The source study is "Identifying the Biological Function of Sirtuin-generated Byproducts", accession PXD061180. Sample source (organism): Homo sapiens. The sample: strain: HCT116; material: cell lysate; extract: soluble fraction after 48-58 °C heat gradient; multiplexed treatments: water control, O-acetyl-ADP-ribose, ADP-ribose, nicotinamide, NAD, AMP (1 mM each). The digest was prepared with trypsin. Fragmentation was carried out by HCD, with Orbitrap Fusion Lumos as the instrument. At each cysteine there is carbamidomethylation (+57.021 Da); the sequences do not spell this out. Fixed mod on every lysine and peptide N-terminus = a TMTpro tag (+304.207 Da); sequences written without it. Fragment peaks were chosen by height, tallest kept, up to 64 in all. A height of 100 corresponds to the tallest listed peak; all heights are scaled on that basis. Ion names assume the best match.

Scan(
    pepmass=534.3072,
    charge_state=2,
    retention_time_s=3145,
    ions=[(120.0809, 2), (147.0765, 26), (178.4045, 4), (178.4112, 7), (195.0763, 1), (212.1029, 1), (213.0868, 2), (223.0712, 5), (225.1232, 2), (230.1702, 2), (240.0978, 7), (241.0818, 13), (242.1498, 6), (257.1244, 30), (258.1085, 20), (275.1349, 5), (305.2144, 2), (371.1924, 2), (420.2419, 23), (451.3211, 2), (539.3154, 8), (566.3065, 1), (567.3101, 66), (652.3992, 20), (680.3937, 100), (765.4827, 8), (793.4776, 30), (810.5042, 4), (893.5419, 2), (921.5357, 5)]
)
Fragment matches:
mz,ion
147.0765,y2 +GA
275.1349,y3 +Q
420.2419,b1 +D
680.3937,b3 +LF
793.4776,b4 +L
921.5357,b5 +Q
257.1244,y3-18
258.1085,y3-17
371.1924,y4-17
652.3992,a3
765.4827,a4
893.5419,a5
242.1498,int. LQ
120.0809,immonium F
305.2144,tag ion
Peptide call: DLFLQGA 0.90
Modified residues: only the fixed ones | Explained intensity: 69% | Bond coverage: 4 of 6 | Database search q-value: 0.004 | Neutral mass: 1066.600 Da